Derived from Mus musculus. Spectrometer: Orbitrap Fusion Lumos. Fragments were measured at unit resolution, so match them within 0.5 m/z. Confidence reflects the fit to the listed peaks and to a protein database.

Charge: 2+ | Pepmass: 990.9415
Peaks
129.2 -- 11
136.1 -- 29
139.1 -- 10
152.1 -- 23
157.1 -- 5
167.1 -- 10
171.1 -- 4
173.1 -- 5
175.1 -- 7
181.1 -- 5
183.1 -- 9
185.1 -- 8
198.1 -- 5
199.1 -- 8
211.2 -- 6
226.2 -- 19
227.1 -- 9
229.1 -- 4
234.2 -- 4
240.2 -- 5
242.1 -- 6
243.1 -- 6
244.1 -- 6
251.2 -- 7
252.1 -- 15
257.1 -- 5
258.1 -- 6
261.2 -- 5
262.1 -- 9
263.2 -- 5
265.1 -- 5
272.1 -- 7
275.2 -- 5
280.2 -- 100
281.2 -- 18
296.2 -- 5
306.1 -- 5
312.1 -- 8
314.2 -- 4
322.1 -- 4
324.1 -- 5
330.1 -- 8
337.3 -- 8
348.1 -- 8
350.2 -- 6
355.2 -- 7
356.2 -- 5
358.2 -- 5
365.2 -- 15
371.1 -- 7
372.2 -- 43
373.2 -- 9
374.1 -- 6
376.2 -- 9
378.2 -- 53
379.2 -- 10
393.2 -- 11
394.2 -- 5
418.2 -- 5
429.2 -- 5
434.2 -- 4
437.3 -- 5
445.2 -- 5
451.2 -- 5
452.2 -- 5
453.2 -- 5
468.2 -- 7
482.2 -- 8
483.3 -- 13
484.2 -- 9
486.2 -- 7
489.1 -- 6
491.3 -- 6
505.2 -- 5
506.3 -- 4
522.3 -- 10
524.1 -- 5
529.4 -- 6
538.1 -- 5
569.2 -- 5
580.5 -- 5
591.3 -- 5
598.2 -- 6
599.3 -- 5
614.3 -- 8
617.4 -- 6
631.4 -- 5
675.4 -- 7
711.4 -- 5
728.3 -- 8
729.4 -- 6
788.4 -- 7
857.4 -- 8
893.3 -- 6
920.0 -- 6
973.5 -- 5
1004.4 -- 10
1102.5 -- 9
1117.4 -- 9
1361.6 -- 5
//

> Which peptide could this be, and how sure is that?
S[Phospho]PLIESTANMENNQPQK
Chance of being right: 98%

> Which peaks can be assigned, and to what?
129.2 -> y(1)-H2O; 167.1 -> b(2)-H3PO4; 257.1 -> y(2)-H2O; 258.1 -> y(2)-NH3; 265.1 -> b(2); 275.2 -> y(2); 280.2 -> b(3)-H3PO4; 350.2 -> a(3); 355.2 -> y(3)-NH3; 372.2 -> y(3); 373.2 -> y(3) 13C; 378.2 -> b(3); 379.2 -> b(3) 13C; 393.2 -> b(4)-H3PO4; 482.2 -> y(4)-H2O; 483.3 -> y(4)-NH3; 491.3 -> b(4); 522.3 -> b(5)-H3PO4; 614.3 -> y(5); 711.4 -> y(6)-NH3; 728.3 -> y(6); 857.4 -> y(7); 1102.5 -> y(9); 1361.6 -> y(12)

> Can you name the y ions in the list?
y2, y3, y5, y6, y7, y9 and y12.

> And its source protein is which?
Protein phosphatase 1 regulatory subunit 12A (Ppp1r12a, Q9DBR7), residues 299 to 315.

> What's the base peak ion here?
Ion b(3)-H3PO4 is the peak at m/z 280.2: the first 3 residues (SPL), charge 1+ after loss of phosphoric acid.

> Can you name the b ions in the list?
b2, b3 and b4.